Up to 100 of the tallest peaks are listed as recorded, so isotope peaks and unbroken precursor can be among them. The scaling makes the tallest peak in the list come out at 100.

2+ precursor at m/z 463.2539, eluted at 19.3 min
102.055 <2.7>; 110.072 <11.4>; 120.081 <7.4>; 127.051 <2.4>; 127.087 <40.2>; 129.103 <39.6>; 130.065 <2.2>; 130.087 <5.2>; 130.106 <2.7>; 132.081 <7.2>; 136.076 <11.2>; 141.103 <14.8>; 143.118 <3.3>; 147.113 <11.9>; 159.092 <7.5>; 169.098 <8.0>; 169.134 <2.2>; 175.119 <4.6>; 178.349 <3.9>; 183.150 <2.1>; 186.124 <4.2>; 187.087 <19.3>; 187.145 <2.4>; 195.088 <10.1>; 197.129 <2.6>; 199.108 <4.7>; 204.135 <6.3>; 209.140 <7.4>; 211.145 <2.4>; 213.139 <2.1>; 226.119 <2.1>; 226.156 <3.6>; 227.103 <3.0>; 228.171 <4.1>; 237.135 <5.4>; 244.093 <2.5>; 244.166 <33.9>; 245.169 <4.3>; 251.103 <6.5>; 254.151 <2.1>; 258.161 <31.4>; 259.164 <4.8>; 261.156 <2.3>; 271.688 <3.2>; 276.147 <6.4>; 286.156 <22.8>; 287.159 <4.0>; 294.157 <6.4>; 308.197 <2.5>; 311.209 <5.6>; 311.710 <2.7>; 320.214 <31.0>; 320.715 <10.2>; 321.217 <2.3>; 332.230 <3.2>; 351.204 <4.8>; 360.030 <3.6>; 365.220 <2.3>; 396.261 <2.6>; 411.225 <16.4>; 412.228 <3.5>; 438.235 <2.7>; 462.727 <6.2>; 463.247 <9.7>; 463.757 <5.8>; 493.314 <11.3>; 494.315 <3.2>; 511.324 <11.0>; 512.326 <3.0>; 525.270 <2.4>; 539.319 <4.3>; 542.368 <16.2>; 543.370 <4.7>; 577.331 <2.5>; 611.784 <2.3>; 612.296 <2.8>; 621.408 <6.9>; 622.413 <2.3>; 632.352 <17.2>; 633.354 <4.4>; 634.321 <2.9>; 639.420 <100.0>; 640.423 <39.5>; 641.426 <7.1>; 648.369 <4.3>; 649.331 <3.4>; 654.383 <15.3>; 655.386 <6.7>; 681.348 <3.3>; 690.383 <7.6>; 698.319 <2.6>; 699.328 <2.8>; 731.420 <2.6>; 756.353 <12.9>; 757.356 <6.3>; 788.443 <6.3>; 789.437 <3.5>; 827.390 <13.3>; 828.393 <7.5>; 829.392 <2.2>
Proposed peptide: HGVPFVGGR
Assignment confidence: fairly confident
Mods: none | Elemental formula: C42H64N14O10 | Theoretical neutral mass: 924.4930 Da | Precursor error: +0.3 ppm | Bond coverage: 4 of 8 | Observed mass: 924.493 Da
Fragment ions: 110.072 imm. H, 120.081 imm. F, 175.119 y1, 195.088 b2, 276.147 b3-H2O, 294.157 b3, 632.352 y6, 633.354 y6 13C, 731.420 y7, 788.443 y8

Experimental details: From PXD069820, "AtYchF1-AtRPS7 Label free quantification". The material is from Arabidopsis thaliana. Conditions of this sample: material: whole seedlings; time: 11 days old. The protease used was trypsin. Spectra were acquired by HCD fragmentation; the instrument was Orbitrap Fusion Lumos.